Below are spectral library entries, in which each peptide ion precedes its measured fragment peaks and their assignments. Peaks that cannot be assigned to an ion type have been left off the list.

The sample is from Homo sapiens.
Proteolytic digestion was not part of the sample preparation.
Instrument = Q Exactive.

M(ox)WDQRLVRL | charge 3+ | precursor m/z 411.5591
270.124 2 b2-CH4SO
271.176 2 y2-NH3
288.203 2 y2
306.127 3 a2
334.122 3 b2
385.151 17 b3-CH4SO
387.271 4 y3
449.151 2 b3
497.316 1 internal QRLV
500.356 6 y4
639.428 1 y5-NH3
656.457 2 y5
784.514 100 y6
882.514 4 y7-NH3
899.542 51 y7
1068.593 13 y8-NH3
1085.621 25 y8
Estimated probability: 99%

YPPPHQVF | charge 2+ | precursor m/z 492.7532
120.081 12 immonium F
136.076 30 immonium Y
166.086 9 y1
233.128 23 a2
235.119 3 internal PH
261.124 9 b2
265.151 3 y2
360.677 3 b6^2
363.180 3 internal PHQ
365.193 3 internal HQV
411.221 8 y7^2
429.224 4 internal PPPH
460.230 16 internal PPHQ
530.270 9 y4
557.282 25 internal PPPHQ
559.297 13 internal PPHQV
592.294 3 b5
627.325 8 y5
656.350 4 internal PPPHQV
707.353 3 y6-NH3
720.346 3 b6
724.378 100 y6
821.429 9 y7
Estimated probability: 99%